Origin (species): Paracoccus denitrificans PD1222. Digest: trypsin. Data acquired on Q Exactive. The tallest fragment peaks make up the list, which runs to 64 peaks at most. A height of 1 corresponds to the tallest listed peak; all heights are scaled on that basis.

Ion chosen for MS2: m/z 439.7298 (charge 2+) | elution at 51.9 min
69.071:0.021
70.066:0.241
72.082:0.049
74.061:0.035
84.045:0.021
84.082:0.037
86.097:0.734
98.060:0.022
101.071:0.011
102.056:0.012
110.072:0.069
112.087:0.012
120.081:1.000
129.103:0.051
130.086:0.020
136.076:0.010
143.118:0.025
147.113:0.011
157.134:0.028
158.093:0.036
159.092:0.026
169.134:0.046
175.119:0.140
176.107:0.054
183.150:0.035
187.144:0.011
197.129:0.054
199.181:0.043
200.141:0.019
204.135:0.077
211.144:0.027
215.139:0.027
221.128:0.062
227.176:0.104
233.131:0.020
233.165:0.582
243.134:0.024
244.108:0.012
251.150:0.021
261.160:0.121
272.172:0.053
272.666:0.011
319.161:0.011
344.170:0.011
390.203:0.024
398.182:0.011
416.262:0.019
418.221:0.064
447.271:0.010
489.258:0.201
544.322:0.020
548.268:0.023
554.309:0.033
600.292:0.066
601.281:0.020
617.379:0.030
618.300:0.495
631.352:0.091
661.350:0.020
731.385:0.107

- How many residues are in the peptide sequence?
  Peptide length = 7 residues.

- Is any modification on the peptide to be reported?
  Nope.

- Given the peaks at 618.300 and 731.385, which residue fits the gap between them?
  With a residue mass of 113.084, leucine or isoleucine (L/I) matches the gap of 113.085.

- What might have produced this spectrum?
  FLEAGWR
Confidence: very strong

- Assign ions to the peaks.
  [(120.081, "Imm-F"), (86.097, "Imm-L/I"), (233.165, "a2"), (618.300, "y5"), (489.258, "y4"), (175.119, "y1"), (261.160, "b2"), (731.385, "y6"), (600.292, "y5-H2O"), (418.221, "y3"), (158.093, "y1-NH3"), (215.139, "internal LE-CO"), (159.092, "Imm-W"), (243.134, "internal LE"), (390.203, "b3"), (84.045, "Imm-E-H2O"), (102.056, "Imm-E"), (244.108, "internal GW"), (112.087, "Imm-R-NH3"), (344.170, "y2-NH3")]

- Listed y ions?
  y1, y3, y4, y5 and y6.

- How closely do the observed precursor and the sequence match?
  Error +0.5 ppm vs. calculated m/z 439.7296.